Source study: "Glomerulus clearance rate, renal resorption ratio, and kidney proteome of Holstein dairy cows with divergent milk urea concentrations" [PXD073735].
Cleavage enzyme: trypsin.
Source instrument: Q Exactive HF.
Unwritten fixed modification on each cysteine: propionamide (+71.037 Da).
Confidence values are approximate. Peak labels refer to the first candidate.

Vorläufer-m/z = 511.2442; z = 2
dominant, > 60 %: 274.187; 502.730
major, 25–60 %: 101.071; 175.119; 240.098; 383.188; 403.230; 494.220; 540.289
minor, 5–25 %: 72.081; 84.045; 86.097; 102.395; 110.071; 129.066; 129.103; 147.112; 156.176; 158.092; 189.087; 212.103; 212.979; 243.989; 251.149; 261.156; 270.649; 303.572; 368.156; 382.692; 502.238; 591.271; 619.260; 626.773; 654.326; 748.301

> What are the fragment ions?
175.119 y1 +R, 274.187 y2 +V, 403.230 y3 +E, 540.289 y4 +H, 270.649 y4^2, 654.326 y5 +N, 240.098 b2 +(pyro)-QQ, 368.156 b3 +Q, 619.260 b5 +NH, 748.301 b6 +E, 158.092 y1-NH3, 382.692 y6-H2O^2, 383.188 y6-NH3^2, 84.045 a1, 212.103 a2, 502.238 precursor-H2O^2, 502.730 precursor-NH3^2, 72.081 imm. V, 101.071 imm. Q, 110.071 imm. H

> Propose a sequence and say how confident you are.
(pyro)-QQQNHEVR 99%

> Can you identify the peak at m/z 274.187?
m/z 274.187: y2, the last 2 residues (VR), charge 1+.